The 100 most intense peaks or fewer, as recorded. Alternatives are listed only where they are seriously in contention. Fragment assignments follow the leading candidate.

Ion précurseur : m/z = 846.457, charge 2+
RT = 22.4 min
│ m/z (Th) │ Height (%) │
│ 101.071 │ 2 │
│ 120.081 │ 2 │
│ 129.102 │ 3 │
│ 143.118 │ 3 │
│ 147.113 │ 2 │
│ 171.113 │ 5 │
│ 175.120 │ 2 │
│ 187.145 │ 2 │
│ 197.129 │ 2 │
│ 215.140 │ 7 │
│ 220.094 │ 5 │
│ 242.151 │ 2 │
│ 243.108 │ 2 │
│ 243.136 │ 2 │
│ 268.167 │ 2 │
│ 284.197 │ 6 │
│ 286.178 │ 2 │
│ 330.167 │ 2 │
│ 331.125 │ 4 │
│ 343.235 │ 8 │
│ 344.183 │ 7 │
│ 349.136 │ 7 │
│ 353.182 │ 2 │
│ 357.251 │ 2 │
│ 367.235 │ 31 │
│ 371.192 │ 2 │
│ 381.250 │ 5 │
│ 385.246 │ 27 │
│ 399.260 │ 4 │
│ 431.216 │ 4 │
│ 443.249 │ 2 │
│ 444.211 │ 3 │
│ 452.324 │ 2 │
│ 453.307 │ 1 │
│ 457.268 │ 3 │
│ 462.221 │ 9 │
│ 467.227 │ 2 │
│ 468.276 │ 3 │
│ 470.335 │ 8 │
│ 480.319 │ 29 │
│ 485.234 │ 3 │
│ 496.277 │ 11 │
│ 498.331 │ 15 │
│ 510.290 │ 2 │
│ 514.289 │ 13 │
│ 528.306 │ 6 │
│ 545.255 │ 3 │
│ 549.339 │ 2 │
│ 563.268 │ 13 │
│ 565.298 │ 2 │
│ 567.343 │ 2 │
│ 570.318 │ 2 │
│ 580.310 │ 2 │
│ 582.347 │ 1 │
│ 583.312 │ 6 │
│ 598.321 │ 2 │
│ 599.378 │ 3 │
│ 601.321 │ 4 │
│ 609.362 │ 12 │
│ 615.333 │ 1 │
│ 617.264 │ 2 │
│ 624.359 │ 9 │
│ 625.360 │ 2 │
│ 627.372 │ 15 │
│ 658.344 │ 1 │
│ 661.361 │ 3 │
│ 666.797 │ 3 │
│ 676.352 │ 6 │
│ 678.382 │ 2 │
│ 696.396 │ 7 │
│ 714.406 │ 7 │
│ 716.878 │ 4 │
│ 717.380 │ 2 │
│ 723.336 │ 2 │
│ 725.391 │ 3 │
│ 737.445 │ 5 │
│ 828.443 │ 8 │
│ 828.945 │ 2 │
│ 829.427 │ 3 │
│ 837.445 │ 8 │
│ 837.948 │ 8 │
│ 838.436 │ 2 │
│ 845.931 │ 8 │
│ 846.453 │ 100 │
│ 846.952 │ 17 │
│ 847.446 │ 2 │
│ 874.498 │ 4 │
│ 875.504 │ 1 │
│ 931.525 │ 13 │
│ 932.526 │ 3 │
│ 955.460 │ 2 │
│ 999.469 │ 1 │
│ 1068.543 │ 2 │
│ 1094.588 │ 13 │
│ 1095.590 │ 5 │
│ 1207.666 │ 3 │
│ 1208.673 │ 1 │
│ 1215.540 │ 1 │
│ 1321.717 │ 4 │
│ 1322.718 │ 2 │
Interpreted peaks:
ion	m/z
imm Q	101.071
y1	175.120
a2	215.140
b2	243.136
b3-18	353.182
b3	371.192
b4-18	467.227
y4	468.276
b4	485.234
y5	567.343
b5-18	580.310
b5	598.321
y6	624.359
y6 iso1	625.360
y12^2	661.361
y13-17^2	716.878
y13-17^2 iso1	717.380
y13^2	725.391
y7	737.445
precursor-18^2	837.445
precursor-18^2 iso1	837.948
precursor^2	846.453
precursor^2 iso1	846.952
precursor^2 iso2	847.446
y8	874.498
y8 iso1	875.504
y9	931.525
y9 iso1	932.526
b8	955.460
b9	1068.543
y10	1094.588
y10 iso1	1095.590
y11	1207.666
y11 iso1	1208.673
y12	1321.717
y12 iso1	1322.718
First choice: ELQNLYGHIGVGHVR
Probability correct: 0.99
Modifications: none; Formula: C75H118N24O21; Share of listed intensity explained: 41%; Backbone bonds with an ion: 11 of 14; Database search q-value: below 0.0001; Protein: Amidophosphoribosyltransferase (purF, Q6LY47); Organism: Methanococcus maripaludis; Precursor neutral mass: 1690.899 Da

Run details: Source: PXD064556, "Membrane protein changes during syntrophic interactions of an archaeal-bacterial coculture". Organisms in this study: Nitratidesulfovibrio vulgaris str. Hildenborough and Methanococcus maripaludis S2. Sample conditions: treatment: monoculture; material: whole cells; medium: CCMA medium, anaerobic, 37 °C; time: stationary phase. Peptides were produced with trypsin as the protease. Acquisition: HCD on Orbitrap Exploris 480.